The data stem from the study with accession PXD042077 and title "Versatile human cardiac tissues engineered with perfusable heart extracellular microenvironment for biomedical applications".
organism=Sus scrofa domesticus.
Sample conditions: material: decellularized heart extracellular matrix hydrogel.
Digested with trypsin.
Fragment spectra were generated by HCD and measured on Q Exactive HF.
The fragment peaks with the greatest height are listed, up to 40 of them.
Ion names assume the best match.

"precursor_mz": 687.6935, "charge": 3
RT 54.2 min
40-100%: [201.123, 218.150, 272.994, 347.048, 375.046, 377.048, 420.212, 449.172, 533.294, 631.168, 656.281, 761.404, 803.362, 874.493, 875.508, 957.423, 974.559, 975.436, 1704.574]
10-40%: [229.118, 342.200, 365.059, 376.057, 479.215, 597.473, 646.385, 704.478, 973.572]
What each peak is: y(2) +AK (218.150), y(4) +SD (420.212), y(5) +L (533.294), y(6) +I (646.385), y(7) +D (761.404), y(8) +I (874.493), y(9) +V (973.572), b(5) (656.281), b(6) +F (803.362), b(8) +AT (975.436), y(2)-17 (201.123), b(8)-18 (957.423), b(8)-18^2+ (479.215), internal ID (229.118)
Peptide: [+57.0215]-FNAHEFATLVIDILSDAK, 55% / FNAH[+57.0215]EFATLVIDILSDAK, 15% / other, 30%
These differ only in where the modification sits.